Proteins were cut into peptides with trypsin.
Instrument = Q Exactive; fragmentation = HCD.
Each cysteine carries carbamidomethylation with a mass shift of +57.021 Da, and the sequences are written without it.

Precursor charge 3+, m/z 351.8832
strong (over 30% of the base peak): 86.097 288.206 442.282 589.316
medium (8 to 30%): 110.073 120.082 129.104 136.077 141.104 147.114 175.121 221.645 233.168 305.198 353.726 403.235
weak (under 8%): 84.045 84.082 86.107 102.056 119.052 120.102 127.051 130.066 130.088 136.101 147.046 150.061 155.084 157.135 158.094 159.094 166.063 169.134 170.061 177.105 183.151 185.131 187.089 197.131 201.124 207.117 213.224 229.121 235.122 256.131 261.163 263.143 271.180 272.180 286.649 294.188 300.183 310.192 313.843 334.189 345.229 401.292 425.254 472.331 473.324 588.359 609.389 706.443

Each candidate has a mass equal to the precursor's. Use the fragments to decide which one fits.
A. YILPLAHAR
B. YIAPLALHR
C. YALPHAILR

Candidate C, YALPHAILR. For the b and y ions, the match counts are 1 for A, 6 for B and 8 for C.

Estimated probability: 0.99
What each peak is:
86.097: imm. L/I
288.206: y2
136.077: imm. Y
353.726: y6^2+
175.121: y1
305.198: y5^2+
110.073: imm. H
472.331: y4
235.122: internal PH
157.135: internal AL-CO
706.443: y6
401.292: y3
207.117: a2
271.180: y2-NH3
185.131: internal AL
609.389: y5
158.094: y1-NH3